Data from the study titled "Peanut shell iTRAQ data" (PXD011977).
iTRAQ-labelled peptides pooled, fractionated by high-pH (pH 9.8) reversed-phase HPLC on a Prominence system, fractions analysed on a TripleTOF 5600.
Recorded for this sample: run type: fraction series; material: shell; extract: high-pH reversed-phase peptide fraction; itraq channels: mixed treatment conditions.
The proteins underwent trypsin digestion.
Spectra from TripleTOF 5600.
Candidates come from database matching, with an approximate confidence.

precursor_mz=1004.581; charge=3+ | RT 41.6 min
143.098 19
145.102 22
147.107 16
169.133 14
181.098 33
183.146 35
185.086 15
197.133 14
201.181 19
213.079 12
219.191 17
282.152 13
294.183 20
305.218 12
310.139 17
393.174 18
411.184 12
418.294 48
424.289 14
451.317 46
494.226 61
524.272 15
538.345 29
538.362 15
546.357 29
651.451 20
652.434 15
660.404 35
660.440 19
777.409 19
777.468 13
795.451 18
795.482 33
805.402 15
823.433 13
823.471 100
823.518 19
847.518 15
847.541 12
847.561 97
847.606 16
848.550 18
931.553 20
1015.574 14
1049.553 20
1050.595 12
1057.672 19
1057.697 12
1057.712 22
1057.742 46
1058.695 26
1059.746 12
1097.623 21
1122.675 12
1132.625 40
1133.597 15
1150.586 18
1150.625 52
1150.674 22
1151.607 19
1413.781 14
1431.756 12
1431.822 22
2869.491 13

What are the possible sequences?
[iTRAQ8plex]-LQNYPETPPSPDPTLPIPVLSK[iTRAQ8plex]
How sure: near certain

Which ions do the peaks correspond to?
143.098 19 n/a
145.102 22 n/a
147.107 16 n/a
169.133 14 n/a
181.098 33 n/a
183.146 35 n/a
185.086 15 n/a
197.133 14 n/a
201.181 19 n/a
213.079 12 n/a
219.191 17 n/a
282.152 13 n/a
294.183 20 n/a
305.218 12 n/a
310.139 17 int. PDP
393.174 18 n/a
411.184 12 n/a
418.294 48 b1
424.289 14 y5(2+)
451.317 46 y1
494.226 61 int. PPSPD
524.272 15 int. PDPTL
538.345 29 y2
538.362 15 n/a
546.357 29 b2
651.451 20 n/a
652.434 15 n/a
660.404 35 b3
660.440 19 n/a
777.409 19 n/a
777.468 13 n/a
795.451 18 n/a
795.482 33 n/a
805.402 15 n/a
823.433 13 n/a
823.471 100 b4
823.518 19 n/a
847.518 15 n/a
847.541 12 n/a
847.561 97 y5
847.606 16 n/a
848.550 18 n/a
931.553 20 y15(2+)
1015.574 14 n/a
1049.553 20 b6
1050.595 12 n/a
1057.672 19 n/a
1057.697 12 y7
1057.712 22 n/a
1057.742 46 n/a
1058.695 26 n/a
1059.746 12 n/a
1097.623 21 n/a
1122.675 12 n/a
1132.625 40 n/a
1133.597 15 b7-17
1150.586 18 b7
1150.625 52 n/a
1150.674 22 n/a
1151.607 19 n/a
1413.781 14 n/a
1431.756 12 b10
1431.822 22 n/a
2869.491 13 n/a

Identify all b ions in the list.
b1, b2, b3, b4, b6, b7 and b10.

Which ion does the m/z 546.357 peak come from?
The identity of the m/z 546.357 peak is b2: the first 2 residues (LQ), charge 1+.

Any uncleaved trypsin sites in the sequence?
Count: 0.